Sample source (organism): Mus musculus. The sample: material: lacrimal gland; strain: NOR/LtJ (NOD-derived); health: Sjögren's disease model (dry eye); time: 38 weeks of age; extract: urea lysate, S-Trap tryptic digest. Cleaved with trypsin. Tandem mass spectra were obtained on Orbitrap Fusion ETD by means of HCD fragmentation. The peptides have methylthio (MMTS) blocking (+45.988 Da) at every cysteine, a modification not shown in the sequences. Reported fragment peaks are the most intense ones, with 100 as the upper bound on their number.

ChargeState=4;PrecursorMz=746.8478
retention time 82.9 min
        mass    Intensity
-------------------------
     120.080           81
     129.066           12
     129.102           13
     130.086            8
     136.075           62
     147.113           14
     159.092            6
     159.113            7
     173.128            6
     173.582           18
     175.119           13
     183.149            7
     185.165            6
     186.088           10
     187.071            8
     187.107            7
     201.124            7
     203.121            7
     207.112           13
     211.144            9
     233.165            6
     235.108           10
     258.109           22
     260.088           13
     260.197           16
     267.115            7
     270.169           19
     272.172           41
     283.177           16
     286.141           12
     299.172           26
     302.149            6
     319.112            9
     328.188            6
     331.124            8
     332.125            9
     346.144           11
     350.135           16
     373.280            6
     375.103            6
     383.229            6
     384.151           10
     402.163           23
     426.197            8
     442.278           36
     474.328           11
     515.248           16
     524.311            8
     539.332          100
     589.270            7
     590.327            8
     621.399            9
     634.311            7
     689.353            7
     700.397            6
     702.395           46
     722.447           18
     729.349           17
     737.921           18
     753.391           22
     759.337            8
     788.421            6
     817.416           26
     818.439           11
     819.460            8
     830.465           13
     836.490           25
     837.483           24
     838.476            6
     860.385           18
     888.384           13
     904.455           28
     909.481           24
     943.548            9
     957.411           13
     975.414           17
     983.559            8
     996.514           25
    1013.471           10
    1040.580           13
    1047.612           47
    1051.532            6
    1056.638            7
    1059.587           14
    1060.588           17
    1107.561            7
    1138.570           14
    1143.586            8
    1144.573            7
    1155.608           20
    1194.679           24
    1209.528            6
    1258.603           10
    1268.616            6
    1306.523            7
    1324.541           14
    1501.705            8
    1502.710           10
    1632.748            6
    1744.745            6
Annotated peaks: y5+ 539.332; imm(F) 120.080; imm(Y) 136.075; y6+ 702.395; y4+ 442.278; y8+ 904.455; y7+ 817.416; b5+ 402.163; int. DAA 258.109; y5++ 270.169; b9+ 860.385; b8+ 729.349; b6+ 515.248; int. FSD 350.135; int. PGK 283.177; b3+ 260.088; y1+ 175.119; int. VDM 346.144; b5-H2O+ 384.151; y18++ 1013.471; int. FSD-H2O 332.125; b4+ 331.124; int. IVD 328.188; y9+ 1051.532
Candidates, best first: {"SGDAAIVDMVPGKPMCVESFSDYPPLGR": "99%"}
Molecular formula: C129H202N32O41S4 | Calculated mass: 2983.3588 Da | Matched intensity: 40% | Bonds covered: 14 of 27 | Protein's organism: Mus musculus | Observed mass: 2983.362 Da | Order taken from the database: S1-D3, V7-D8, P11-S19, P25-G27